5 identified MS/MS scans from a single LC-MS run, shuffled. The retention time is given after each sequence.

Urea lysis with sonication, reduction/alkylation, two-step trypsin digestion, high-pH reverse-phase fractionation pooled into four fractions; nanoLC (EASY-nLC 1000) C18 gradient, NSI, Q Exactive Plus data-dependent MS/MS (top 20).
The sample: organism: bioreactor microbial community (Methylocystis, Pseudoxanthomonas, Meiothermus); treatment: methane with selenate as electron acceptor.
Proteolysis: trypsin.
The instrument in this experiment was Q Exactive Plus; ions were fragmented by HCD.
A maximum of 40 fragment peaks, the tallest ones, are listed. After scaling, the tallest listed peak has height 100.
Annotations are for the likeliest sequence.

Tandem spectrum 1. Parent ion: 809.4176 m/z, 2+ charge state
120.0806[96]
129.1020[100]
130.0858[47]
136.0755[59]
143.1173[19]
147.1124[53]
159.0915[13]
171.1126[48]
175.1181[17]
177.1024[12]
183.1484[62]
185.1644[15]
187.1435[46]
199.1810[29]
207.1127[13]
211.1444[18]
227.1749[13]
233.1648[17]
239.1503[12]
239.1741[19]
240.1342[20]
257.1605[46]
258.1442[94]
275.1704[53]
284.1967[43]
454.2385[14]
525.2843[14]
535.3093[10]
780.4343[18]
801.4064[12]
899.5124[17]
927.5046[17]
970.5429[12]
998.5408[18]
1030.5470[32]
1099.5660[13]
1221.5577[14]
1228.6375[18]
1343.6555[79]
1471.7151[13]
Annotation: y1 at 147.11, y2 at 275.17, b6 at 780.43, b7 at 927.50, b8 at 998.54, b10 at 1228.64, b11 at 1343.66, b12 at 1471.72, y1-H2O at 129.10, y1-NH3 at 130.09, y2-H2O at 257.16, y2-NH3 at 258.14, a7 at 899.51, a8 at 970.54, immonium F at 120.08, immonium Y at 136.08
Match: RLFYSLFATEDQK (firm, 99%)
tR = 40.8 min

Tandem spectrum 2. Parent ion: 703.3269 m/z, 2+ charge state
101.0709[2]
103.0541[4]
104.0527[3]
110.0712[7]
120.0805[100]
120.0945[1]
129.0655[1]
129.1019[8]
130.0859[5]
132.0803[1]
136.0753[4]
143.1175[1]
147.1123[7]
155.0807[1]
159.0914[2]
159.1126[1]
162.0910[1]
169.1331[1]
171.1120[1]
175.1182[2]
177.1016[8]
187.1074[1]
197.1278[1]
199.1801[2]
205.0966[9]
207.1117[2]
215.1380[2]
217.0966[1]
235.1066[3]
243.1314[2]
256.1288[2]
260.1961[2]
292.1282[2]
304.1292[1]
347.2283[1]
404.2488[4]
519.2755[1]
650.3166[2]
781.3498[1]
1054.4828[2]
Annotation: y1 at 147.11, y2 at 260.20, y3 at 347.23, y4 at 404.25, y5 at 519.28, y6 at 650.32, y7 at 781.35, y10 at 1054.48, b2 at 205.10, y1-H2O at 129.10, y1-NH3 at 130.09, a2 at 177.10, int(SV-CO) at 159.11, int(SV) at 187.11, int(FS-CO) at 207.11, int(FS-H2O) at 217.10, int(FS) at 235.11, int(GFS) at 292.13, immonium M at 104.05, immonium F at 120.08
Match: FGFSSVMMDGSLK (firm, 99%)
tR = 45.5 min

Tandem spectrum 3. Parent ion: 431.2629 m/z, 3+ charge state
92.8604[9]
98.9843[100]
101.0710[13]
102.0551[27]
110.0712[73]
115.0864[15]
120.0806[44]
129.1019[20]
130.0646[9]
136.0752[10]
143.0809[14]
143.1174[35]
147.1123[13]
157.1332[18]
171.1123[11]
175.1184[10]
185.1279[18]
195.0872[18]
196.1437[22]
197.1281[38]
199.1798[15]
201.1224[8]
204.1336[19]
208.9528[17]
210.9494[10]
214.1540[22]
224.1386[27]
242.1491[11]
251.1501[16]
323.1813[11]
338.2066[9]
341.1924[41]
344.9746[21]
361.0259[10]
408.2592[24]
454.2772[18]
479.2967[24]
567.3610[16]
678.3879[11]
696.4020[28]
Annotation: y1 at 147.11, y2 at 204.13, y3 at 341.19, y4 at 454.28, y5 at 567.36, y6 at 696.40, b2 at 242.15, y1-H2O at 129.10, y3-H2O at 323.18, y6-H2O at 678.39, b2-H2O at 224.14, b3-NH3 at 338.21, b4-H2O at 408.26, b5-H2O at 479.30, a1 at 101.07, a2 at 214.15, immonium E at 102.06, immonium H at 110.07
Match: QLIAAVELLHGK (firm, 99%)
tR = 38.2 min

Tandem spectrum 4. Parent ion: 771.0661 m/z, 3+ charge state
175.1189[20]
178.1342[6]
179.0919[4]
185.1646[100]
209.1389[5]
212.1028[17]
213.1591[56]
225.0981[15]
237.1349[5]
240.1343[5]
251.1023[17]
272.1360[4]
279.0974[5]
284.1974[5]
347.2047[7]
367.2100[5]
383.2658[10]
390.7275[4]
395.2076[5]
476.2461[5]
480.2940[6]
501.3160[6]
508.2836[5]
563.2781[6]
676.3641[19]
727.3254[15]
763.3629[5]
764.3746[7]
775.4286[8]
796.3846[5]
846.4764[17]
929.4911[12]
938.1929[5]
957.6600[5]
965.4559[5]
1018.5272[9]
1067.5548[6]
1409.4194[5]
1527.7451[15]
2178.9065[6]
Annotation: y1 at 175.12, y3 at 347.20, y4 at 476.25, y5 at 563.28, y6 at 676.36, y7 at 775.43, y8 at 846.48, y14^2 at 796.38, b2 at 213.16, b4 at 383.27, b19^2 at 1018.53, a2 at 185.16, int(PN) at 212.10, int(SH) at 225.10, int(YS) at 251.10, int(ILG) at 284.20, int(GLSH) at 395.21
Match: VILGLSHPNYSHM(+15.99)AVLSEATR (firm, 98%)
tR = 29.4 min

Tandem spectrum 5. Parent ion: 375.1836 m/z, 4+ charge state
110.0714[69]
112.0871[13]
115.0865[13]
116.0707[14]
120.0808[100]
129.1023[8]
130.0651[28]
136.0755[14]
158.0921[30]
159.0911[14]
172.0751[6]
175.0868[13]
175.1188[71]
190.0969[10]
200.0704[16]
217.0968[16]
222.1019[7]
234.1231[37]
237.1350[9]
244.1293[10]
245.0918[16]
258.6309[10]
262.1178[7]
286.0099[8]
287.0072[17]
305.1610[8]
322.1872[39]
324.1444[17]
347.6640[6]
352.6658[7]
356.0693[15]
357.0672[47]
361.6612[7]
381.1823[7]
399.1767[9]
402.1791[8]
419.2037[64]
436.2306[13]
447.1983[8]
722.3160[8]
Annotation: y1 at 175.12, y2 at 322.19, y3 at 436.23, y8^3 at 305.16, b2 at 262.12, b3 at 399.18, b5 at 722.32, b5^2 at 361.66, y1-NH3 at 158.09, y3-NH3 at 419.20, y4-NH3^2 at 258.63, b2-NH3 at 245.09, a2 at 234.12, int(HV) at 237.14, int(VSG) at 244.13, int(HW) at 324.14, immonium H at 110.07, immonium R-NH3 at 112.09, immonium F at 120.08, immonium W at 159.09
Match: NFHWHVSGPNFR (firm, 99%)
tR = 29.4 min